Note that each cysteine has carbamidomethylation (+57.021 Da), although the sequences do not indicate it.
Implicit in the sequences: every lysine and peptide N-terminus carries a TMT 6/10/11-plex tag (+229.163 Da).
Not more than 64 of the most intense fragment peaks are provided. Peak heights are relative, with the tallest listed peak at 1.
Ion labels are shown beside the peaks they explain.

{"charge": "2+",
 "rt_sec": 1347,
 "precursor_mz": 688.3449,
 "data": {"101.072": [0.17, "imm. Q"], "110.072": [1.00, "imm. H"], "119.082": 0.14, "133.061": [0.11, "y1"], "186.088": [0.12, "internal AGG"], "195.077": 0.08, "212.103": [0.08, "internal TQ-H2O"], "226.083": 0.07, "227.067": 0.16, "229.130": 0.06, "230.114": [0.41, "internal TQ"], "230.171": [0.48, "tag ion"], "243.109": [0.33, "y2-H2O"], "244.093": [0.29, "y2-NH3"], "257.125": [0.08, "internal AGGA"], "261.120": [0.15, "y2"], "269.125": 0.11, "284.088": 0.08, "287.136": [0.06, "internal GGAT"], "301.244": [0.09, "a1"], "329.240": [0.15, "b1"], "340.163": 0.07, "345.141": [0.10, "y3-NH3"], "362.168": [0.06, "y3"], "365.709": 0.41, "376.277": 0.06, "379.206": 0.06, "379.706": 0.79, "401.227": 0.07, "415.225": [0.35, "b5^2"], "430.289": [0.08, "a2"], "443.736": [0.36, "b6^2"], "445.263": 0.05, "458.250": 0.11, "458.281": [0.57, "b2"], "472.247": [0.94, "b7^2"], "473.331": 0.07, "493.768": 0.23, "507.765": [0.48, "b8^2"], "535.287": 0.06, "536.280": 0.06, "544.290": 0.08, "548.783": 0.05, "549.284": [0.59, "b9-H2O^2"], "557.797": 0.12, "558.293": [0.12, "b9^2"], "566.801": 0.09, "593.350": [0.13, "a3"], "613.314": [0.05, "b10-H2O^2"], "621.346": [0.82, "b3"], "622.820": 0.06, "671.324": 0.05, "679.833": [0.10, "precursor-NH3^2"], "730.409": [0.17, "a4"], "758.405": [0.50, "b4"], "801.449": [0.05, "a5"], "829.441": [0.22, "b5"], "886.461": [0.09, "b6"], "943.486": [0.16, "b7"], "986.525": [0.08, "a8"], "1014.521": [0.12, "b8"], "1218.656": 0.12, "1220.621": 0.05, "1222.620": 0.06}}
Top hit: VEYHAGGATQN
Confidence: firm, 99%
Next best: none close
Calculated mass: 1374.6731 Da | Precursor mass error: +1.6 ppm | Backbone bonds with an ion: 10 of 10 | From protein: Adenosine kinase (ADK, A0A669BJD4) | Organism: Oreochromis niloticus | Peptide ends: one end was not made by the enzyme | Residues whose order the peaks leave open: none

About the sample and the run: The material is from Oreochromis niloticus niloticus. The sample: fraction: 5. The sample was digested using trypsin. The mass spectrometer used was Q Exactive, with HCD as the fragmentation method.